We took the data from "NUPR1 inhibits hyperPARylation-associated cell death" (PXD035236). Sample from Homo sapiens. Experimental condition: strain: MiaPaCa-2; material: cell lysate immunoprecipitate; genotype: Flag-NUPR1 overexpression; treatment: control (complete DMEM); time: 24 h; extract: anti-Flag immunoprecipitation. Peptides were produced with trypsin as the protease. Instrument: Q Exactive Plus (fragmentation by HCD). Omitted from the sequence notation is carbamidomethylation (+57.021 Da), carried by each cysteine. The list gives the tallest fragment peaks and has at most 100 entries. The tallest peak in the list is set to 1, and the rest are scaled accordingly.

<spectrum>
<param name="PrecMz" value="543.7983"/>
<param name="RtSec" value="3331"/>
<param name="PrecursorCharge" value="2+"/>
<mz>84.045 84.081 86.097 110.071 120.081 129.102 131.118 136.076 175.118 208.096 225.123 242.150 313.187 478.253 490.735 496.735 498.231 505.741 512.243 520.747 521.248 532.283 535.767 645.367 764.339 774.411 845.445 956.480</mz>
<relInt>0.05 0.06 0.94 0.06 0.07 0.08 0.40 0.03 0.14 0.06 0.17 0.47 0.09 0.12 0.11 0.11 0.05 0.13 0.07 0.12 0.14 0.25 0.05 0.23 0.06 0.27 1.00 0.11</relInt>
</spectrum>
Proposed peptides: {"LQAEISQAAR": "99%"}
Modified residues: none
Calculated monoisotopic mass: 1085.5829 Da
Precursor mass error: -0.8 ppm
Matched intensity: 71%
Taxon: Homo sapiens
Precursor neutral mass: 1085.582 Da
Residues the ladder does not order: L1-Q2, S6-A9
Peak assignments:
ion	m/z
y1+	175.118
y5+	532.283
y6+	645.367
y7+	774.411
y8+	845.445
b2+	242.150
b3+	313.187
y9-NH3+	956.480
y9-H2O++	478.253
b2-NH3+	225.123
immonium E-H2O	84.045
immonium L/I	86.097